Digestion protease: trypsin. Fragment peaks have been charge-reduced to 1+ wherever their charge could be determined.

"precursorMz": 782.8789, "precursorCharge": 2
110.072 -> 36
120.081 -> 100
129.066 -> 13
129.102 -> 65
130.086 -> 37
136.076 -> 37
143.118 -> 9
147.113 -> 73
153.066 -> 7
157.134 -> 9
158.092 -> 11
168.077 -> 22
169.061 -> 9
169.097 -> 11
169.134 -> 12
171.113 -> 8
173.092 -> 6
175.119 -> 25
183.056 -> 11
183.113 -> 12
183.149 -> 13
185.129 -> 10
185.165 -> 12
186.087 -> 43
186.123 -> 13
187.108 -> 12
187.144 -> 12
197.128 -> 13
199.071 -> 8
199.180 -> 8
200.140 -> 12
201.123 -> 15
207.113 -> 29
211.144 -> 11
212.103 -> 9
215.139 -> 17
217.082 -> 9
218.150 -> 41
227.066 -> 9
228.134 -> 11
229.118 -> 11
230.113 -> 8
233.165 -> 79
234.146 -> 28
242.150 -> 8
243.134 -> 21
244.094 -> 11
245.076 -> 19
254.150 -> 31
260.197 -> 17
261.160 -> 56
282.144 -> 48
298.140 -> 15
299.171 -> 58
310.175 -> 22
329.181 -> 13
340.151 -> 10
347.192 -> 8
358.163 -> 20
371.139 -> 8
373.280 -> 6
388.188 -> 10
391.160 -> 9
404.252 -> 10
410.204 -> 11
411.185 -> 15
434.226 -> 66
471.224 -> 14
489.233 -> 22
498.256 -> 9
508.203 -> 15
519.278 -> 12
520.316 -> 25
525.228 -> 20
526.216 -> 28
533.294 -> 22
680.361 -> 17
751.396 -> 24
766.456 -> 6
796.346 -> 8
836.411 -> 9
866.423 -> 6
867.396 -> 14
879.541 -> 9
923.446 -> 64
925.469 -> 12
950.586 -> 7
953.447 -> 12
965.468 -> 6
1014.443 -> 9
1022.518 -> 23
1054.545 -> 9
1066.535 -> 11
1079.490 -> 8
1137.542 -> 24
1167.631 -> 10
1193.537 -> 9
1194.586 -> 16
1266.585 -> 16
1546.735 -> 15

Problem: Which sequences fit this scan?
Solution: QGLEDVGDAFVSEAK
Chance of being right: 99%

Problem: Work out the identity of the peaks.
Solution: 147.113 y(1) | 218.150 y(2) | 347.192 y(3) | 434.226 y(4) | 533.294 y(5) | 680.361 y(6) | 751.396 y(7) | 866.423 y(8) | 923.446 y(9) | 1022.518 y(10) | 1137.542 y(11) | 1266.585 y(12) | 186.087 b(2) | 299.171 b(3) | 129.102 y(1)-18 | 130.086 y(1)-17 | 200.140 y(2)-18 | 201.123 y(2)-17 | 329.181 y(3)-18 | 168.077 b(2)-18 | 169.061 b(2)-17 | 282.144 b(3)-17 | 410.204 b(4)-18 | 411.185 b(4)-17 | 525.228 b(5)-18 | 526.216 b(5)-17 | 796.346 b(8)-18 | 1014.443 b(10)-18 | 158.092 a(2) | 143.118 internal GL-28 | 169.097 internal VS-18 | 171.113 internal GL | 187.108 internal VS | 199.071 internal SE-18 | 215.139 internal LE-28 | 217.082 internal SE | 227.066 internal ED-18 | 243.134 internal LE | 244.094 internal GDA | 245.076 internal ED | 340.151 internal LED-18 | 358.163 internal LED | 391.160 internal GDAF | 120.081 immonium F

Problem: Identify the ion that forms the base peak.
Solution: m/z 120.081 is assigned as immonium F, that is, the immonium ion of phenylalanine.

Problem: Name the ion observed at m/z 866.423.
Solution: The annotation at m/z 866.423 is y(8), which stands for the last 8 residues (DAFVSEAK), charge 1+.

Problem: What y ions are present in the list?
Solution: y1, y2, y3, y4, y5, y6, y7, y8, y9, y10, y11 and y12.